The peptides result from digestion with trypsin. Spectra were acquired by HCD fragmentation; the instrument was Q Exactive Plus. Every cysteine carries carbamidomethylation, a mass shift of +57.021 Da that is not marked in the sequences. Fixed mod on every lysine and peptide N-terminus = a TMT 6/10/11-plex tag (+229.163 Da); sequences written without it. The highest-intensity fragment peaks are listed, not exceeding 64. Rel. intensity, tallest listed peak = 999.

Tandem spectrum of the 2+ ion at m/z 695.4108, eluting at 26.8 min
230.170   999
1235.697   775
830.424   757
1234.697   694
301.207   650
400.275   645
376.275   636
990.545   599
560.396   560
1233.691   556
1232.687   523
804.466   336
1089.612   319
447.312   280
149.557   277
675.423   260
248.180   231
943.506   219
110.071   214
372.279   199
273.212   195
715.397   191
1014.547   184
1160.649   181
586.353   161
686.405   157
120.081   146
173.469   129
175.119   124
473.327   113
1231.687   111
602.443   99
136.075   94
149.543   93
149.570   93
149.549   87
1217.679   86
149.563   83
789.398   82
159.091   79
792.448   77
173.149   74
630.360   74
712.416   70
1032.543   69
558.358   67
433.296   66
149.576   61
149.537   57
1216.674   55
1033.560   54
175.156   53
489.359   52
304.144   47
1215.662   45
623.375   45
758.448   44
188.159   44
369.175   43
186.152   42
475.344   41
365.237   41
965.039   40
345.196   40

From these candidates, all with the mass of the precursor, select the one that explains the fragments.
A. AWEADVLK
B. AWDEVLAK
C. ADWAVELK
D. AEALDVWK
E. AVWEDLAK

AVWEDLAK, labeled E. b and y ions matched in the spectrum: 5 for A, 8 for B, 5 for C, 4 for D and 14 for E.

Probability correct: 0.99
Peak annotations: {"159.091": "imm. W", "230.170": "whole tag", "273.212": "a1", "301.207": "b1", "372.279": "a2", "376.275": "y1", "400.275": "b2", "447.312": "y2", "558.358": "a3", "560.396": "y3", "586.353": "b3", "675.423": "y4", "686.405": "prec-H2O^2+", "715.397": "b4", "804.466": "y5", "830.424": "b5", "943.506": "b6", "990.545": "y6", "1014.547": "b7", "1089.612": "y7"}